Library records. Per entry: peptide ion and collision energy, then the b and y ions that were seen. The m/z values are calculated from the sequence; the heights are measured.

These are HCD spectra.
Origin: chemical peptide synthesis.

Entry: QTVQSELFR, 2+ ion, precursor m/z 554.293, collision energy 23
'175.12': 146 y1
'230.11': 263 b2
'322.19': 256 y2
'329.18': 186 b3
'390.21': 224 y6²⁺
'435.27': 244 y3
'439.74': 152 y7²⁺
'457.24': 38 b4
'564.31': 265 y4
'651.35': 1000 y5
'779.40': 624 y6
'878.47': 514 y7
'979.52': 98 y8

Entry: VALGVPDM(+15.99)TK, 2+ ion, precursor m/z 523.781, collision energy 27
'147.11': 114 y1
'171.11': 323 b2
'248.16': 7 y2
'284.20': 59 b3
'304.14': 32 y5²⁺
'341.22': 204 b4
'353.68': 25 y6²⁺
'395.20': 24 y3
'438.73': 83 y8²⁺
'440.29': 78 b5
'474.25': 9 y9²⁺
'510.22': 11 y4
'607.28': 1000 y5
'706.34': 81 y6
'763.37': 430 y7
'876.45': 250 y8
'947.49': 73 y9

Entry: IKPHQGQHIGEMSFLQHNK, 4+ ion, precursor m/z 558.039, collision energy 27
'147.11': 15 y1
'242.19': 105 b2
'261.16': 37 y2
'320.18': 24 y5²⁺
'393.72': 12 y6²⁺
'398.21': 40 y3
'409.22': 15 b11³⁺
'463.75': 13 b8²⁺
'481.91': 10 b13³⁺
'502.75': 11 y8²⁺
'520.29': 19 b9²⁺
'526.27': 79 y4
'595.78': 35 y10²⁺
'613.33': 19 b11²⁺
'630.97': 88 y16³⁺
'639.36': 55 y5
'652.33': 39 y11²⁺
'663.32': 1000 y17³⁺
'678.85': 23 b12²⁺
'695.01': 11 b18³⁺
'706.02': 23 y18³⁺
'720.86': 22 y12²⁺
'722.36': 51 b13²⁺
'786.43': 37 y6
'795.90': 58 b14²⁺
'813.40': 24 y14²⁺
'852.44': 10 b15²⁺
'873.46': 31 y7
'877.43': 54 y15²⁺
'945.96': 10 y16²⁺
'1004.50': 12 y8
'1190.56': 23 y10

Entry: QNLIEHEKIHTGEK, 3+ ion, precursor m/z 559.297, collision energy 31
'147.11': 102 y1
'243.11': 67 b2
'286.15': 38 y5²⁺
'333.18': 49 y3
'342.69': 16 y6²⁺
'356.19': 25 b3
'406.73': 29 y7²⁺
'434.22': 123 y4
'471.26': 38 y8²⁺
'539.79': 248 y9²⁺
'553.30': 1000 b9²⁺
'571.28': 127 y5
'604.31': 257 y10²⁺
'621.83': 8 b10²⁺
'660.85': 278 y11²⁺
'684.37': 96 y6
'717.39': 222 y12²⁺
'735.38': 7 b6
'765.39': 43 b13²⁺
'774.41': 105 y13²⁺
'812.46': 78 y7
'941.51': 60 y8
'1078.56': 19 y9
'1207.61': 11 y10

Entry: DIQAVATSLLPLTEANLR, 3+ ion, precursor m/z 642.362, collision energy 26
'175.12': 38 y1
'229.12': 249 b2
'357.18': 294 b3
'428.21': 370 b4
'457.26': 141 y8²⁺
'473.28': 39 y4
'527.28': 138 b5
'598.32': 70 b6
'699.37': 65 b7
'703.37': 50 y6
'816.46': 41 y7
'913.51': 1000 y8
'1026.59': 123 y9
'1226.71': 37 y11

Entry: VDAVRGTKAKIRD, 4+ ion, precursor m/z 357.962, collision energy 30
'134.04': 14 y1
'215.10': 49 b2
'266.17': 52 y4²⁺
'290.15': 33 y2
'301.68': 127 y5²⁺
'365.73': 28 y6²⁺
'381.90': 29 y10³⁺
'403.23': 319 y3
'405.58': 690 y11³⁺
'443.92': 1000 y12³⁺
'444.77': 24 y8²⁺
'522.82': 24 y9²⁺
'531.32': 301 y4
'572.35': 133 y10²⁺
'602.36': 322 y5
'607.87': 38 y11²⁺

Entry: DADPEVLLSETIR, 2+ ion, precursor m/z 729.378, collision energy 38
'175.12': 222 y1
'187.07': 339 b2
'288.20': 53 y2
'302.10': 145 b3
'389.25': 178 y3
'399.15': 55 b4
'518.29': 116 y4
'528.19': 79 b5
'578.83': 27 y10²⁺
'605.33': 613 y5
'627.26': 73 b6
'718.41': 791 y6
'740.35': 30 b7
'831.49': 1000 y7
'930.56': 596 y8
'1059.60': 267 y9
'1156.66': 383 y10
'1271.68': 21 y11

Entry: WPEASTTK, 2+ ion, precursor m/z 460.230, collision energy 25
'147.11': 38 y1
'248.16': 24 y2
'284.14': 38 b2
'349.21': 22 y3
'367.19': 333 y7²⁺
'413.18': 8 b3
'436.24': 66 y4
'507.28': 226 y5
'636.32': 180 y6
'733.37': 1000 y7

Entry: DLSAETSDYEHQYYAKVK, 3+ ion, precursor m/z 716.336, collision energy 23
'147.11': 25 y1
'229.12': 345 b2
'246.18': 12 y2
'316.15': 125 b3
'374.28': 9 y3
'387.19': 38 b4
'516.23': 41 b5
'617.28': 33 b6
'664.84': 40 y10²⁺
'722.35': 34 y11²⁺
'765.86': 112 y12²⁺
'816.39': 289 y13²⁺
'880.91': 350 y14²⁺
'916.43': 289 y15²⁺
'959.94': 1000 y16²⁺

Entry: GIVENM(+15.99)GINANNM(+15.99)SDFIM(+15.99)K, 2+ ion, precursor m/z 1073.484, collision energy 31
'147.11': 155 y1
'171.11': 307 b2
'270.18': 418 b3
'294.15': 1000 y2
'399.22': 123 b4
'407.23': 459 y3
'513.27': 91 b5
'554.30': 441 y4
'660.30': 305 b6
'669.33': 177 y5
'717.32': 127 b7
'756.36': 351 y6
'817.35': 54 y14²⁺
'830.41': 117 b8
'874.38': 73 y15²⁺
'903.40': 159 y7
'938.90': 30 y16²⁺
'944.45': 52 b9
'1015.49': 111 b10
'1017.44': 200 y8
'1131.48': 365 y9
'1202.52': 324 y10
'1316.56': 582 y11
'1429.65': 64 y12
'1486.67': 160 y13

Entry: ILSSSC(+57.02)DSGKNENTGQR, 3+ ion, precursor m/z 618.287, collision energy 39
'175.12': 444 y1
'227.18': 430 b2
'303.18': 79 y2
'314.21': 45 b3
'360.20': 277 y3
'461.25': 279 y4
'545.77': 212 y10²⁺
'575.29': 471 y5
'683.29': 337 y12²⁺
'704.33': 374 y6
'726.81': 412 y13²⁺
'770.33': 238 y14²⁺
'813.84': 740 y15²⁺
'818.38': 1000 y7
'870.38': 231 y16²⁺
'946.47': 215 y8
'1003.49': 524 y9
'1090.52': 490 y10
'1205.55': 354 y11
'1452.61': 76 y13
'1539.65': 59 y14